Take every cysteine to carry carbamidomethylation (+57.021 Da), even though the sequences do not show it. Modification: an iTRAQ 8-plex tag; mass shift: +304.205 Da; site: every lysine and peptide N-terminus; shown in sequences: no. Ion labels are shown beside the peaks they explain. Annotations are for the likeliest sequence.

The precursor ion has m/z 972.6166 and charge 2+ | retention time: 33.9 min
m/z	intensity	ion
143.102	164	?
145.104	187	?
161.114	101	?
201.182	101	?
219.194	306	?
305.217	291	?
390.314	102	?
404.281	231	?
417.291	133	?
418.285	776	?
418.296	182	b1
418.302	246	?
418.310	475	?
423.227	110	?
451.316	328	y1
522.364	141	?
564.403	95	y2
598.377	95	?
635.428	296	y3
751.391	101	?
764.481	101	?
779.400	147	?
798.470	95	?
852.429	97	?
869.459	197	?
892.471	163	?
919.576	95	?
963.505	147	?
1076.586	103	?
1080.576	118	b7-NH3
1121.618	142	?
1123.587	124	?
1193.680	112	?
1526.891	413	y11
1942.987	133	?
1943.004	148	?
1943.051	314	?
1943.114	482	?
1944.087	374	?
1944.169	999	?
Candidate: LPPIDEQVIALK
Posterior probability: 0.90
Precursor error: +13.9 ppm; Share of listed intensity explained: 16%; Backbone bonds with an ion: 4 of 11; Measured neutral mass: 1943.219 Da

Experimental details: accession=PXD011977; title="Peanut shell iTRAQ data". This sample is of Arachis hypogaea origin. Recorded for this sample: run type: fraction series; material: shell; extract: high-pH reversed-phase peptide fraction; itraq channels: mixed treatment conditions. The proteins underwent trypsin digestion. Instrument: TripleTOF 5600.